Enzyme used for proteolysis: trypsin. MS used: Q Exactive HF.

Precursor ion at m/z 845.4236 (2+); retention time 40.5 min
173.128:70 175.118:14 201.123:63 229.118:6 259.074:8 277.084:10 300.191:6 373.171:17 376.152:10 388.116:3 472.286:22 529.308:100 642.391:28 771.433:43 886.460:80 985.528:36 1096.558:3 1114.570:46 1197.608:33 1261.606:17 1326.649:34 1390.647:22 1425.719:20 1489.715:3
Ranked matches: {"TVVEM[Oxidation]Q[Deamidated]VDEIGPSLR": 0.99}
Theoretical neutral mass: 1688.8291 Da | Error: +2.1 ppm | Matched intensity: 97% | Bonds covered: 11 of 14 | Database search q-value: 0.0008 | Precursor neutral mass: 1688.833 Da | Residues the ladder does not order: T1-V2, P12-L14
Labelled peaks: {"173.128": "a2", "175.118": "y1", "201.123": "b2", "229.118": "internal VE", "259.074": "internal EM[Oxidation]-H2O", "277.084": "internal EM[Oxidation]", "300.191": "b3", "376.152": "internal VEM[Oxidation]", "472.286": "y4", "529.308": "y5", "642.391": "y6", "771.433": "y7", "886.460": "y8", "985.528": "y9", "1096.558": "y10-H2O", "1114.570": "y10", "1197.608": "y11-CH4SO", "1261.606": "y11", "1326.649": "y12-CH4SO", "1390.647": "y12", "1425.719": "y13-CH4SO", "1489.715": "y13"}